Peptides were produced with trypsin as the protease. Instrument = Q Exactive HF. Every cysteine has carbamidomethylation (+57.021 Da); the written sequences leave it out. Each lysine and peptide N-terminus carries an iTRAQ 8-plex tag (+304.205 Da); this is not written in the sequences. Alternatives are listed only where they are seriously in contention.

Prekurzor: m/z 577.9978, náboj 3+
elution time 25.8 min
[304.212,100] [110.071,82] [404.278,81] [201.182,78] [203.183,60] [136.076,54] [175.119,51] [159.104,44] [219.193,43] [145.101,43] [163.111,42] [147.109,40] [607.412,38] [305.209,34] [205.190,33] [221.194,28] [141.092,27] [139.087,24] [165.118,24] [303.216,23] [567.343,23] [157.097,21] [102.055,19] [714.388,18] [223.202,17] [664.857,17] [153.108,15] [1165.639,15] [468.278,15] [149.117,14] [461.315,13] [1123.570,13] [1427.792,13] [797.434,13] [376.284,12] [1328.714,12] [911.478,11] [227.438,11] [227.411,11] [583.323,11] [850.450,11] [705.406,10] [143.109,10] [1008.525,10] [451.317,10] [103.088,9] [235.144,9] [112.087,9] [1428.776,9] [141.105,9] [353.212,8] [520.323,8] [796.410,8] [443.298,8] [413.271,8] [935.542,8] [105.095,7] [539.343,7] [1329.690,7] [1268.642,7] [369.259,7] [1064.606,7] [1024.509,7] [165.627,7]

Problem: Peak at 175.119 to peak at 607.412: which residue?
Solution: Observed 432.293, residue mass 432.300, matched to lysine (K) with an iTRAQ 8-plex tag.

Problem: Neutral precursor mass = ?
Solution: 1730.972 Da, the result of (m/z minus 1.00728) times 3.

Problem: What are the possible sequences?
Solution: VYTENVDKR [very high]

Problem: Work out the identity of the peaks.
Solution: immonium E (102.06) | immonium R-NH3 (112.09) | immonium Y (136.08) | y1 (175.12) | y2++ (304.21) | y3-NH3++ (353.21) | a1 (376.28) | b1 (404.28) | y5++ (468.28) | a2 (539.34) | b2 (567.34) | y7++ (583.32) | y2 (607.41) | y8++ (664.86) | y3-NH3 (705.41) | b4 (797.43) | b5 (911.48) | y5 (935.54) | y6 (1064.61) | y7 (1165.64) | y8 (1328.71)

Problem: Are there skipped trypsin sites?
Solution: Yes; the enzyme missed 1, after K8.